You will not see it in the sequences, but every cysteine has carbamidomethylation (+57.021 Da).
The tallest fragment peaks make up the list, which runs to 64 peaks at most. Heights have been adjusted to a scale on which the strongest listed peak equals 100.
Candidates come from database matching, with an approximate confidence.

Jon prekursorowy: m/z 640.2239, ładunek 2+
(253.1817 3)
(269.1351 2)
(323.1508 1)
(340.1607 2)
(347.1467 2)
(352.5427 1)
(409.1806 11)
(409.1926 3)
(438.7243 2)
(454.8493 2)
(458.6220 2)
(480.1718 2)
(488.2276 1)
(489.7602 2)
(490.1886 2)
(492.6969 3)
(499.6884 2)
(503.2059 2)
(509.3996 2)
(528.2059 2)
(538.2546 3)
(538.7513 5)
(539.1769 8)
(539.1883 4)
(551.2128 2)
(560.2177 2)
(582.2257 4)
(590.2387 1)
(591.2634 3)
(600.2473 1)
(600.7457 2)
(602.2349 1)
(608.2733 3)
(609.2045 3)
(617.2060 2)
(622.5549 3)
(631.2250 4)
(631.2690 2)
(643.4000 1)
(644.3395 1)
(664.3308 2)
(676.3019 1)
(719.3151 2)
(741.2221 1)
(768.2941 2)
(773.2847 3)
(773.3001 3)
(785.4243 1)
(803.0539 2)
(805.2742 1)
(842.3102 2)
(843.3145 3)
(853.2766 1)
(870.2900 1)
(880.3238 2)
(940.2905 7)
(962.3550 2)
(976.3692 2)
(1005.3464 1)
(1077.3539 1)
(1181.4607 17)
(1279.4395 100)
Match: TTHS(ph)PY(ph)EER
Estimated probability: 90%
PTMs: phosphorylation on S4 and phosphorylation on Y6; Calculated monoisotopic mass: 1278.4319 Da; Cleavages seen: 3 of 8; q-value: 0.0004; Taxon: Homo sapiens; Precursor neutral mass: 1278.433 Da; Residues the ladder does not order: P5-R9
Peaks accounted for:
773.2847	y5
940.2905	y6
1077.3539	y7
539.1769	y7^2
340.1607	b3
842.3102	y6-98
490.1886	y7-98^2
409.1806	b4-98
631.2250	precursor-18^2
1279.4395	precursor

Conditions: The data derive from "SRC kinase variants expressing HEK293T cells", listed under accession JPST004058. The sample material stems from Homo sapiens. Experimental condition: strain: HEK293T; material: cell lysate; extract: TiO2 phosphopeptide enrichment. The protein sample was treated with trypsin for digestion.